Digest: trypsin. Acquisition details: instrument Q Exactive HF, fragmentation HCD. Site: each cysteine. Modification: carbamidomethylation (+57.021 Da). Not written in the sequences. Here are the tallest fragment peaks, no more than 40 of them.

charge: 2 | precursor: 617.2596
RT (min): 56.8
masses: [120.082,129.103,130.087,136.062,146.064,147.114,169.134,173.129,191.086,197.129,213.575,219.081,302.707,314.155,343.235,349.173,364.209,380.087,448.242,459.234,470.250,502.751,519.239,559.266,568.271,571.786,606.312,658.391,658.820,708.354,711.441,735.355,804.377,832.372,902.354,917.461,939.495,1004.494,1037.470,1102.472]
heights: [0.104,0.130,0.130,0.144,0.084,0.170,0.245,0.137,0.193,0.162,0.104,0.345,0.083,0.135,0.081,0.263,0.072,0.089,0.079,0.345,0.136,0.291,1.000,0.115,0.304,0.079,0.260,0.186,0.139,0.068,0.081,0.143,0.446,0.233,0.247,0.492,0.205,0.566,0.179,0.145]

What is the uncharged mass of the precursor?
Applying (m/z − 1.00728) × 2 yields 1232.505 Da.

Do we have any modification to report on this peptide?
Yes, the peptide is modified: phosphorylation on S4.

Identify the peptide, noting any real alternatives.
* MSIS[+79.9663]EGTVSDK [0.99]

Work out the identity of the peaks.
129.103 (y1-H2O), 130.087 (y1-NH3), 147.114 (y1), 191.086 (a2), 219.081 (b2), 314.155 (b3-H2O), 349.173 (y3), 448.242 (y4), 459.234 (y9-H3PO4++), 502.751 (y10-H3PO4++), 568.271 (p-H3PO4++), 606.312 (y6), 735.355 (y7), 804.377 (y8-H3PO4), 902.354 (y8), 917.461 (y9-H3PO4), 1004.494 (y10-H3PO4), 1102.472 (y10)

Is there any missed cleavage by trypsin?
None present.

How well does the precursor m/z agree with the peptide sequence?
The theoretical m/z is 617.2571, which gives an error of +4.1 ppm.

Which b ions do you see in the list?
b2.

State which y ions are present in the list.
y1, y3, y4, y6, y7, y8 and y10.